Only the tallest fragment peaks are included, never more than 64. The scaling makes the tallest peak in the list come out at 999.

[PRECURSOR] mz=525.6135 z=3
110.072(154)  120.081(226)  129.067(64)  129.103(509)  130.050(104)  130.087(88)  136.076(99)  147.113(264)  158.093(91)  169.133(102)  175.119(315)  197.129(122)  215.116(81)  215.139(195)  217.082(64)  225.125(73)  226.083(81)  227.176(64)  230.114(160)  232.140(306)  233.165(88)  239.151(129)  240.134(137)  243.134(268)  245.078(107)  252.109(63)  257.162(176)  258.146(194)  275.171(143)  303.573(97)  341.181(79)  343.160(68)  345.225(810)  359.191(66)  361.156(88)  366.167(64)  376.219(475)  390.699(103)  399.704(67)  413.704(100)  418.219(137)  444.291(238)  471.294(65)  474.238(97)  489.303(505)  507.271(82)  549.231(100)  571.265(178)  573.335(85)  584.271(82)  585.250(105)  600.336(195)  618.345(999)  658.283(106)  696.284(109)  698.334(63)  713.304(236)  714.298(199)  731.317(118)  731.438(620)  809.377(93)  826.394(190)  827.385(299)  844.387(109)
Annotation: [(147.113, "y1"), (275.171, "y2"), (376.219, "y3"), (489.303, "y4"), (618.345, "y5"), (731.438, "y6"), (257.162, "b2"), (731.317, "b6"), (366.167, "b6++"), (129.103, "y1-H2O"), (130.087, "y1-NH3"), (258.146, "y2-NH3"), (359.191, "y3-NH3"), (471.294, "y4-H2O"), (600.336, "y5-H2O"), (239.151, "b2-H2O"), (240.134, "b2-NH3"), (341.181, "b3-NH3"), (584.271, "b5-H2O"), (585.250, "b5-NH3"), (713.304, "b6-H2O"), (714.298, "b6-NH3"), (826.394, "b7-H2O"), (827.385, "b7-NH3"), (413.704, "b7-H2O++"), (197.129, "internal IT-H2O"), (215.139, "internal IT"), (217.082, "internal ED-CO"), (225.125, "internal EL-H2O"), (227.176, "internal LL"), (230.114, "internal TQ"), (243.134, "internal EL"), (245.078, "internal ED")]
Possible identities:
#1 QKTEDELLEITQK (firm, 99%)
Mods: none
Formula: C67H115N17O26
Calculated monoisotopic mass: 1573.8199 Da
Precursor mass error: -0.8 ppm
Explained intensity: 62%
Bonds covered: 8 of 12
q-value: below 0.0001
Species: Bos taurus
Measured neutral mass: 1573.819 Da

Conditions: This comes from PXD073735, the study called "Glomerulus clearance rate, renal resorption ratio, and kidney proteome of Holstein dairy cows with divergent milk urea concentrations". Derived from Bos taurus. Recorded for this sample: strain: German Holstein; material: kidney cortex and medulla; medium: total mixed ration, 15% crude protein. The proteins had been digested by trypsin. What were the spectra measured on? Q Exactive HF.